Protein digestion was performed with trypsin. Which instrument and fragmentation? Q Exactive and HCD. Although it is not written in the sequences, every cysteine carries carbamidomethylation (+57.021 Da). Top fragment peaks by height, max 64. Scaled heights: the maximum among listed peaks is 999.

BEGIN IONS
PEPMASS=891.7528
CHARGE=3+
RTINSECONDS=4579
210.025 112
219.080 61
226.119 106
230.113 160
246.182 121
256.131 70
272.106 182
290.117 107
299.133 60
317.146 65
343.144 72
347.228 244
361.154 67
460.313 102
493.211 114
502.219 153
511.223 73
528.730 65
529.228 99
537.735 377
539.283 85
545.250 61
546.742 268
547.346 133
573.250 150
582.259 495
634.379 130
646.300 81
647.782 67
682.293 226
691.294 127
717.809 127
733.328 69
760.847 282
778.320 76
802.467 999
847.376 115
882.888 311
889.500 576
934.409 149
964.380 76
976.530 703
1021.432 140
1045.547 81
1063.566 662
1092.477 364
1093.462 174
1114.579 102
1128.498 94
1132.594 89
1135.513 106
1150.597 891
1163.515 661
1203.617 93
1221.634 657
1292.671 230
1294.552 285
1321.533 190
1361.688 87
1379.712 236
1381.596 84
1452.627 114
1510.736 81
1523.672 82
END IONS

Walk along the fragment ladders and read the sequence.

From precursor m/z 891.7528 and charge 3+, the neutral mass comes to 2672.237 Da.

y fragments, read from the C-terminus, starting with one water and one proton (19.018):
y2 246.182: +227.164 = a gap consistent with K + V
y3 347.228: +101.046 = T
y4 460.313: +113.085 = L/I
y5 547.346: +87.033 = S
y6 634.379: +87.033 = S
y8 802.467: +168.088 = a gap consistent with A + P
y9 889.500: +87.033 = S
y10 976.530: +87.030 = S
y11 1063.566: +87.036 = S
y12 1150.597: +87.031 = S
y13 1221.634: +71.037 = A
y14 1292.671: +71.037 = A
y15 1379.712: +87.041 = S
y16 1510.736: +131.024 = M
Step from the last y ion to MH+: 1162.51 = an unresolved gap

b series, N-terminal residue first, counted from a proton (1.007):
b 545.250: +544.243 = an unresolved gap
b 646.300: +101.050 = T
b 733.328: +87.028 = S
b 847.376: +114.048 = N
b 934.409: +87.033 = S
b 1021.432: +87.023 = S
b 1092.477: +71.045 = A
b 1163.515: +71.038 = A
b 1294.552: +131.037 = M
b 1381.596: +87.044 = S
b 1452.627: +71.031 = A
b 1523.672: +71.045 = A

Sequence with mass gaps: [544.243 Da]TSNSSAAMSAASSSS[168.088 Da]SSLT[227.164 Da]. Each L may be isoleucine.

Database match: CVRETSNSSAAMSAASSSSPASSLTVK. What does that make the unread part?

The gap of 544.243 is C[+57.0215]VRE, calculated 544.243.
The gap of 168.088 is PA, calculated 168.090.
The gap of 227.164 is VK, calculated 227.163.
The peptide's calculated mass is 2672.238 Da.

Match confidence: near certain, 99%
Fragment assignments: y2 at 246.182; y3 at 347.228; y4 at 460.313; y5 at 547.346; y6 at 634.379; y8 at 802.467; y9 at 889.500; y10 at 976.530; y11 at 1063.566; y12 at 1150.597; y13 at 1221.634; y14 at 1292.671; y15 at 1379.712; y16 at 1510.736; b4 at 545.250; b5 at 646.300; b6 at 733.328; b7 at 847.376; b8 at 934.409; b9 at 1021.432; b9++ at 511.223; b10 at 1092.477; b10++ at 546.742; b11 at 1163.515; b11++ at 582.259; b12 at 1294.552; b12++ at 647.782; b13 at 1381.596; b13++ at 691.294; b14 at 1452.627; b15 at 1523.672; y11-H2O at 1045.547; y12-H2O at 1132.594; y13-H2O at 1203.617; y15-H2O at 1361.688; b9-H2O++ at 502.219; b10-H2O++ at 537.735; b11-H2O++ at 573.250; b13-H2O++ at 682.293; b14-H2O++ at 717.809; a11 at 1135.513; MS internal at 219.080; SAA internal at 230.113; SPA internal at 256.131; AMS-H2O internal at 272.106; AMS internal at 290.117; SSAA internal at 317.146; SAAM internal at 361.154